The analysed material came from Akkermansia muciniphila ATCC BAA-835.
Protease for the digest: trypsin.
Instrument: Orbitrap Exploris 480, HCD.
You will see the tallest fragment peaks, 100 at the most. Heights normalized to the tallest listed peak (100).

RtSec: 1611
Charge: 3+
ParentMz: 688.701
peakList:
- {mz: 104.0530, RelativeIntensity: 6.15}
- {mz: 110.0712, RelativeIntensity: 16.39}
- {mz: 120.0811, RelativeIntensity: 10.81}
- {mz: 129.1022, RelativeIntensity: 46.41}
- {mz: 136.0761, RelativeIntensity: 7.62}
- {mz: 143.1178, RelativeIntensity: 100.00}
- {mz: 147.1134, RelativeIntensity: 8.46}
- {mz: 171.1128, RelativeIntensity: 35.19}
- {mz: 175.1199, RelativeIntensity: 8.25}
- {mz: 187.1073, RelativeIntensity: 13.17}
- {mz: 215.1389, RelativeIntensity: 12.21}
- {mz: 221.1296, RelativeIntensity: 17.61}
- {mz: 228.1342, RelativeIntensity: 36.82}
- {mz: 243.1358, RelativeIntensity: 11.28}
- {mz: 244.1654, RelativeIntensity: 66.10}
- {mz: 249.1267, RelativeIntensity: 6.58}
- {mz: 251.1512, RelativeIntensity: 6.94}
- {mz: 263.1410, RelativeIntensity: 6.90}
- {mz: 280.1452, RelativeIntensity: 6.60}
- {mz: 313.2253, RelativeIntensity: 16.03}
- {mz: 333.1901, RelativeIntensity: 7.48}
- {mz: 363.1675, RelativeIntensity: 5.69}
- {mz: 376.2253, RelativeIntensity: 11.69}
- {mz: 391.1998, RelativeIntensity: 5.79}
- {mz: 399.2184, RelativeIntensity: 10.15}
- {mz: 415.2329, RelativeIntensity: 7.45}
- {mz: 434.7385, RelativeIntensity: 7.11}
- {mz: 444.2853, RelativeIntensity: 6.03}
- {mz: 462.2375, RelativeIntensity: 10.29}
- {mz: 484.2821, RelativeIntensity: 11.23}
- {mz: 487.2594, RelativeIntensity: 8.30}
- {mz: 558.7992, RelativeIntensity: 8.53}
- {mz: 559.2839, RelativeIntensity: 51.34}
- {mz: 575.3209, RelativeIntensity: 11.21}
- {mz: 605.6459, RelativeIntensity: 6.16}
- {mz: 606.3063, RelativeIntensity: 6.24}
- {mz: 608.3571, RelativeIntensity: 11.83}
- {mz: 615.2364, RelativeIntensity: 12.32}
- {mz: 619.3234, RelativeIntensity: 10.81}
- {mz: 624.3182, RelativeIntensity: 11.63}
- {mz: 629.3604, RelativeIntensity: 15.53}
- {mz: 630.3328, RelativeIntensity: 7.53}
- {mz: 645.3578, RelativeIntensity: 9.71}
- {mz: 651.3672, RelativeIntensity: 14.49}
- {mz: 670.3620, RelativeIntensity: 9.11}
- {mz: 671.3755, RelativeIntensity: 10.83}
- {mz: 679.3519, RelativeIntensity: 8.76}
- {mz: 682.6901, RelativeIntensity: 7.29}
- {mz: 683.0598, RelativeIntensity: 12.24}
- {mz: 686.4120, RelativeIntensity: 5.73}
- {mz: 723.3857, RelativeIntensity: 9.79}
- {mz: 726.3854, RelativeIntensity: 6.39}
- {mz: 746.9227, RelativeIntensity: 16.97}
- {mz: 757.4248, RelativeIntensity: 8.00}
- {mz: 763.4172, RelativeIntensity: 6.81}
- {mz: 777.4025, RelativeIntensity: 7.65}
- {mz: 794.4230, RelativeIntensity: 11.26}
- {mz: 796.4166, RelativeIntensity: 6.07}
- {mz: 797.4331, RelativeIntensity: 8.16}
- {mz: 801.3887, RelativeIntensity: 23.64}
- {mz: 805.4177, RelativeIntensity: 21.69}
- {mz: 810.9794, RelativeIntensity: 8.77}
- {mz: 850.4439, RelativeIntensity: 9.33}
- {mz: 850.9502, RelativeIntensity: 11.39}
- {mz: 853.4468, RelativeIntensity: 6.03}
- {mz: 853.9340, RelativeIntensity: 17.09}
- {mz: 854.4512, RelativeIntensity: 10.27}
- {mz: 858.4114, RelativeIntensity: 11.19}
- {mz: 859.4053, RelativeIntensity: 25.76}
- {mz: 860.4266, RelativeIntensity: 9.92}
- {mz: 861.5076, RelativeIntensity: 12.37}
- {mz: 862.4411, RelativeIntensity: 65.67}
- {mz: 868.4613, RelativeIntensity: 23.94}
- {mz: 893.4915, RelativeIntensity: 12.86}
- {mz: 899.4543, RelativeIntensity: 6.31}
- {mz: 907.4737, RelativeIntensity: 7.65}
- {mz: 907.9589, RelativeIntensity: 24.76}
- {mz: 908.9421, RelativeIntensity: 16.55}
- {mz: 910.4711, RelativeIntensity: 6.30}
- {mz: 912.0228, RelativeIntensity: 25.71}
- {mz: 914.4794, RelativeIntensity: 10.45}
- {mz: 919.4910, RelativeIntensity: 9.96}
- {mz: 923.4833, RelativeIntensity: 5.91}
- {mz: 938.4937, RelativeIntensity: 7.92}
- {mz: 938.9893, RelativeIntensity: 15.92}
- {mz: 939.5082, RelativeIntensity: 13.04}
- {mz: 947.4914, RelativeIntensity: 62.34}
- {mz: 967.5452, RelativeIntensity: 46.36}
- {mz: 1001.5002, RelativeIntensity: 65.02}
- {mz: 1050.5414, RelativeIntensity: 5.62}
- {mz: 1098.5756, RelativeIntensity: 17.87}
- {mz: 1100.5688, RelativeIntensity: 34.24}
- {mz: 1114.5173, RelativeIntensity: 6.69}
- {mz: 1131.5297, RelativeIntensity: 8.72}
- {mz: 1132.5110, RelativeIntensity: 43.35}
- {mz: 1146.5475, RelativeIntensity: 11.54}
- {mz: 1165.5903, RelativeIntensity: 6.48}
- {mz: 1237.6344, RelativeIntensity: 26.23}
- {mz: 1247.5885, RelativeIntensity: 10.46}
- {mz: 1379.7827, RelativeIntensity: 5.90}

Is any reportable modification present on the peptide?
No modifications to list.

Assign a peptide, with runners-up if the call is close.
{"AVGINGTTLHVSLNGAPEASR": 0.99}

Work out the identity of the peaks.
143.1178 [a2], 862.4411 [y17++], 1001.5002 [y10], 947.4914 [y19++], 559.2839 [y5], 228.1342 [b3], 171.1128 [b2], 1100.5688 [y11], 1237.6344 [y12], 801.3887 [y8], 805.4177 [y16++], 853.9340 [y17-NH3++], 110.0712 [Imm-H], 938.9893 [y19-NH3++], 187.1073 [VS internal], 215.1389 [TL internal], 619.3234 [y12++], 914.4794 [y9], 462.2375 [y4], 175.1199 [y1], 938.4937 [y19-H2O++], 630.3328 [y6], 333.1901 [y3], 682.6901 [p-H2O+++], 251.1512 [LH internal], 280.1452 [y5++], 726.3854 [y14++], 910.4711 [y18-NH3++], 796.4166 [y16-H2O++], 853.4468 [y17-H2O++]